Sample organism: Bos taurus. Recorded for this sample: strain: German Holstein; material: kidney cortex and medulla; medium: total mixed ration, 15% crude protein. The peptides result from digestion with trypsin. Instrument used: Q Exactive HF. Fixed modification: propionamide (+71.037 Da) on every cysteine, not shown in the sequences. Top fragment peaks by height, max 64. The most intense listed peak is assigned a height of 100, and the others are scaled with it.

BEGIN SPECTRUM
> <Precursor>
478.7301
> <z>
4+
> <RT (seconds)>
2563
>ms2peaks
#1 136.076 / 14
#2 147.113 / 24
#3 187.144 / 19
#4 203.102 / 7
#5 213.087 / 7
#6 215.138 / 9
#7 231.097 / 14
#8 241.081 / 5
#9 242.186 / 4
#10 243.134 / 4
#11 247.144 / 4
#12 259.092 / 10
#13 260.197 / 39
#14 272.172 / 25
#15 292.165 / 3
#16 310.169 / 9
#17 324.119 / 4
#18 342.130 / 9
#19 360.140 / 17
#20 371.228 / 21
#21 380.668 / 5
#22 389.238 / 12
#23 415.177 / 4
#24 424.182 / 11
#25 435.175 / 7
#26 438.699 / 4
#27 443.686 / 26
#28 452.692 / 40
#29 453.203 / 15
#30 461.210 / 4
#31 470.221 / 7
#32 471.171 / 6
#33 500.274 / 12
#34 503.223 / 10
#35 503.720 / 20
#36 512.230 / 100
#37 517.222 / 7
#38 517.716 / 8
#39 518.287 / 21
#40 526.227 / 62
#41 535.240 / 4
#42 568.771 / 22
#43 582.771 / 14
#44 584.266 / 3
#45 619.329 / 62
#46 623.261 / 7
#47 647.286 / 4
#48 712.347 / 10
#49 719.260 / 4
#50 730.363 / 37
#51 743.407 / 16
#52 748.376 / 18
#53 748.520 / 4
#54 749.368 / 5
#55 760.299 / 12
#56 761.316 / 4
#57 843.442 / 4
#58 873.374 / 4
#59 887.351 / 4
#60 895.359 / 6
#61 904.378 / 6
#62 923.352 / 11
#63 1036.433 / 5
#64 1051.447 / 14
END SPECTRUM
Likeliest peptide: KYDTDHSGFIETEELK
Confidence in the match: 0.99
Not ruled out: -
Molecular formula: C84H126N20O31; Explained intensity: 63%; From protein: Calbindin (CALB1, P04467); Location: 109-124; Taxon: Bos taurus; Observed mass: 1910.891 Da
Fragment ions: imm Y (136.076), y1 (147.113), internal-ET-CO (203.102), internal-ET-H2O (213.087), internal-IE-CO (215.138), internal-ET (231.097), internal-EE-H2O (241.081), y2-H2O (242.186), internal-IE (243.134), internal-EE (259.092), y2 (260.197), b2 (292.165), y5++ (310.169), internal-ETE-H2O (342.130), internal-ETE (360.140), y3-H2O (371.228), b6++ (380.668), y3 (389.238), b7-H2O++ (415.177), b7++ (424.182), b8-H2O++ (443.686), b8++ (452.692), y4-H2O (500.274), b9-H2O++ (517.222), b9-NH3++ (517.716), y4 (518.287), b9++ (526.227), b10++ (582.771), y5 (619.329), b5 (623.261), b11++ (647.286), y6-H2O (730.363), y6 (748.376), y7-H2O (843.442), b8-NH3 (887.351), b8 (904.378), b9 (1051.447)